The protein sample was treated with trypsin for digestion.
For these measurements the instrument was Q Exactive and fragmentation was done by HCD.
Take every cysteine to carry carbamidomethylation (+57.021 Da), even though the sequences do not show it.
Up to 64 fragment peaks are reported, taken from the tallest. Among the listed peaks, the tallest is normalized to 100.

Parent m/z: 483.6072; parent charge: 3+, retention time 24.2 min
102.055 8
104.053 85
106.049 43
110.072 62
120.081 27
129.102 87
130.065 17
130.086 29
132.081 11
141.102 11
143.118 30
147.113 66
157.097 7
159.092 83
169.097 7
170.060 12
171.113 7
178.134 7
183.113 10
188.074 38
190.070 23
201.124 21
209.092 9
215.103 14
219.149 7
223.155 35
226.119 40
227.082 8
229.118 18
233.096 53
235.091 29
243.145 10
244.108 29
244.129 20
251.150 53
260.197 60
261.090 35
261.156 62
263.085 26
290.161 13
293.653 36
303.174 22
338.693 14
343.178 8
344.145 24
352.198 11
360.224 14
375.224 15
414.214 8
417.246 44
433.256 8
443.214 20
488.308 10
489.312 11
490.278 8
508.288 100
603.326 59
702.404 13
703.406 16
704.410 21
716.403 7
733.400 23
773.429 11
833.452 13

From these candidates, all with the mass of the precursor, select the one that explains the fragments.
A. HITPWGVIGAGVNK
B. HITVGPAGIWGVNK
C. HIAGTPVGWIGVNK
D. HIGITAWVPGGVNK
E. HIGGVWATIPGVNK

Candidate B: HITVGPAGIWGVNK. Counting the matched b and y ions gives 6 for A, 13 for B, 9 for C, 5 for D and 5 for E.

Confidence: 99%
Explained peaks: imm. H = 110.072 | y1-H2O = 129.102 | y1-NH3 = 130.086 | int(PA-CO) = 141.102 | int(GI-CO) = 143.118 | y1 = 147.113 | int(VG) = 157.097 | imm. W = 159.092 | int(PA) = 169.097 | int(GI) = 171.113 | int(TV-H2O) = 183.113 | int(TV) = 201.124 | a2 = 223.155 | int(GPA) = 226.119 | y2-H2O = 243.145 | int(WG) = 244.108 | y2-NH3 = 244.129 | b2 = 251.150 | y2 = 261.156 | y5-NH3++ = 293.653 | b6++ = 303.174 | b7++ = 338.693 | int(WGV) = 343.178 | b3 = 352.198 | y3 = 360.224 | int(GIWG) = 414.214 | y4 = 417.246 | b4-H2O = 433.256 | b5-H2O = 490.278 | b5 = 508.288 | y5 = 603.326 | y6 = 716.403 | b8 = 733.400 | y7 = 773.429